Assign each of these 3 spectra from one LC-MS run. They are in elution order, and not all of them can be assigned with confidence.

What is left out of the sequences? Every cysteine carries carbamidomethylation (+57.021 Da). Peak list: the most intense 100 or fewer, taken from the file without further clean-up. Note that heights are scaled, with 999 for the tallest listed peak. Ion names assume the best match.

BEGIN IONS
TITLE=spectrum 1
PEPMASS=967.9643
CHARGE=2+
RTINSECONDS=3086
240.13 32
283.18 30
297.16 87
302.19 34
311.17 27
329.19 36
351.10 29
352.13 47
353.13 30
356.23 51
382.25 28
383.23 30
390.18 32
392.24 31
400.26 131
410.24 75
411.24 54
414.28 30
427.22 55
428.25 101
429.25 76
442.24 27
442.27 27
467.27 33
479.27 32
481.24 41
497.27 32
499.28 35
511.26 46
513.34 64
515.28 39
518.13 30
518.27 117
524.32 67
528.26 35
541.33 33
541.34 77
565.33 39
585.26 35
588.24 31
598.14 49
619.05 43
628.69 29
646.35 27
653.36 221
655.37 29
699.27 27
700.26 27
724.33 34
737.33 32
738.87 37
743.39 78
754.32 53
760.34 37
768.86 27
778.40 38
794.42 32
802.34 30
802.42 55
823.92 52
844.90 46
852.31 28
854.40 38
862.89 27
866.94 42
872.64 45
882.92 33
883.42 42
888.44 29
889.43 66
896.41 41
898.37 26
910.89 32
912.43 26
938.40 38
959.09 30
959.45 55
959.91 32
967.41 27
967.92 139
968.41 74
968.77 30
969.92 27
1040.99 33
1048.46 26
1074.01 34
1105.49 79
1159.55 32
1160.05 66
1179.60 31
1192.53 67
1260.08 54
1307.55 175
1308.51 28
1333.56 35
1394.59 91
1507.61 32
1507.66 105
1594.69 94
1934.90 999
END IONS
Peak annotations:
311.17 b(4)-H2O
329.19 b(4)
400.26 a(5)
410.24 b(5)-H2O
428.25 b(5)
513.34 a(6)
518.27 y(4)
541.34 b(6)
743.39 b(8)
854.40 y(15)(2+)
882.92 y(16)(2+)
883.42 y(16)(2+) 13C
888.44 y(7)
959.45 precursor-NH3(2+)
1105.49 y(9)
1192.53 y(10)
1307.55 y(11)
1394.59 y(12)
1507.66 y(13)
Rank 1: IGGTVLSN[Deamidated]SCGPCIGQWK
Conf.: firm, 99%
Runners-up: n/a
Chemical formula: C82H131N23O27S2 | Calculated mass: 1933.9026 Da | Cleavages seen: 10 of 17 | Source protein: Aconitate hydratase, mitochondrial (CHLRE_01g042750v5, A0A2K3E7I5) | Residues: 480-497

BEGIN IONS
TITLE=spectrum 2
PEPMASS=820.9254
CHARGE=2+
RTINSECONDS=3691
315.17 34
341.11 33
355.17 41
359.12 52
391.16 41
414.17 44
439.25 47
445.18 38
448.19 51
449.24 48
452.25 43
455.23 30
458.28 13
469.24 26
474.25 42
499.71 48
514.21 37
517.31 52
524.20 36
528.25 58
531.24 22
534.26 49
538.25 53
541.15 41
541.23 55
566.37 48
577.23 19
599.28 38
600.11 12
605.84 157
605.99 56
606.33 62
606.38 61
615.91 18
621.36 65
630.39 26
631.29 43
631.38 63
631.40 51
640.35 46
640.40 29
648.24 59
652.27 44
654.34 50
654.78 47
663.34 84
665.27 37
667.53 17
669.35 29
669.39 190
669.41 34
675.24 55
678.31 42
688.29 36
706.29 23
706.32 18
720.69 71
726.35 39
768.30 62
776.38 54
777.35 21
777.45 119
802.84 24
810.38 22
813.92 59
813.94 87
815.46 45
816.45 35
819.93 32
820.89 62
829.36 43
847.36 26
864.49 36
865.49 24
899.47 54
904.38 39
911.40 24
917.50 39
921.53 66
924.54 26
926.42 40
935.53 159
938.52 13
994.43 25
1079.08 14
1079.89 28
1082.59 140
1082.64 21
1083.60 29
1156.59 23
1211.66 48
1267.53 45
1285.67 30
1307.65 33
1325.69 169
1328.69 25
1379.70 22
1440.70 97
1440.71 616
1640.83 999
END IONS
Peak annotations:
359.12 internal N[Deamidated]N[Deamidated]Q
391.16 internal N[Deamidated]QF
517.31 y(4)
541.23 b(5)-H2O
605.84 y(10)(2+)
630.39 y(5)
654.34 y(11)-H2O(2+)
663.34 y(11)(2+)
678.31 a(6)
688.29 b(6)-H2O
706.29 b(6)
777.35 b(7)
777.45 y(6)
847.36 b(8)-NH3
864.49 y(7)
865.49 y(7) 13C
935.53 y(8)
994.43 b(9)-NH3
1082.59 y(9)
1083.60 y(9) 13C
1307.65 y(11)-H2O
1325.69 y(11)
1440.71 y(12)
1640.83 precursor
Rank 1: SLN[Deamidated]N[Deamidated]QFASFIDKVR
Conf.: good, 85%
Runners-up: SLN[Deamidated]NQ[Deamidated]FASFIDKVR - speculative, 10%
Too few site-determining ions to place the modification firmly.
Chemical formula: C73H113N19O24 | Calculated mass: 1639.8206 Da | Cleavages seen: 9 of 13 | Source protein: Keratin, type II cytoskeletal 1 (KRT1, P04264) | Residues: 186-199

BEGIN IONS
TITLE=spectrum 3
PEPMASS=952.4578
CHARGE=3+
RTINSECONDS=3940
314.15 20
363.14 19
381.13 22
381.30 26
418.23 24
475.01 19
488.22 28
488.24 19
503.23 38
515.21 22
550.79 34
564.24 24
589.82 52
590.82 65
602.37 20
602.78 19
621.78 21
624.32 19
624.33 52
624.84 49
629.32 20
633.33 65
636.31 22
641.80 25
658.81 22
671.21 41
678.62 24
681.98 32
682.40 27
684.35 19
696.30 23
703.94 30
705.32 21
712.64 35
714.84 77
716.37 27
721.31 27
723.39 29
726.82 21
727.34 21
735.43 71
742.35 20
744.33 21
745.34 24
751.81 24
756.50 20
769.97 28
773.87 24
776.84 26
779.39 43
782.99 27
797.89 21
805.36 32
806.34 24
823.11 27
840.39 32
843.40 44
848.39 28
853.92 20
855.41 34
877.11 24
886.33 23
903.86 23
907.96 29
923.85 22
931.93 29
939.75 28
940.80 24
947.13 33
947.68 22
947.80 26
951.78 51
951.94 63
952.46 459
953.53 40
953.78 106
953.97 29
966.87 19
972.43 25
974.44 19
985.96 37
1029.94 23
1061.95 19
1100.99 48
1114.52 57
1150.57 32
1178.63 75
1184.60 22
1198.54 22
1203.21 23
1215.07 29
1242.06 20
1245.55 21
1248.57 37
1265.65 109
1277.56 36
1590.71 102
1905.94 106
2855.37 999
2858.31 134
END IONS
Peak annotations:
589.82 y(11)(2+)
624.33 y(12)-H2O(2+)
633.33 y(12)(2+)
641.80 b(13)-NH3(2+)
705.32 b(14)-H2O(2+)
735.43 y(7)
744.33 b(7)
843.40 b(8)
952.46 precursor(3+)
972.43 b(9)
1114.52 b(11)
1178.63 y(11)
1198.54 b(23)(2+)
1265.65 y(12)
1590.71 b(15)
2855.37 precursor
Rank 1: AKN[Deamidated]GDAWVEAAGQQYSPSQMGAFVLTK
Conf.: fair, 80%
Runners-up: something else - speculative, 20%

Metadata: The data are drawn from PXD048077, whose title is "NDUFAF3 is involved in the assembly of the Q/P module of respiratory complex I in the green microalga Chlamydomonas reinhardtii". The sample was taken from Chlamydomonas reinhardtii. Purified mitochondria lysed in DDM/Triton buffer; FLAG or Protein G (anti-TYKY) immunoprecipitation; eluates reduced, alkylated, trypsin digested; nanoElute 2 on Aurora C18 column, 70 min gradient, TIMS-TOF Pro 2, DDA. Recorded for this sample: material: purified mitochondria; extract: immunoprecipitation eluate. The digestion used trypsin. Spectrometer: Q Exactive.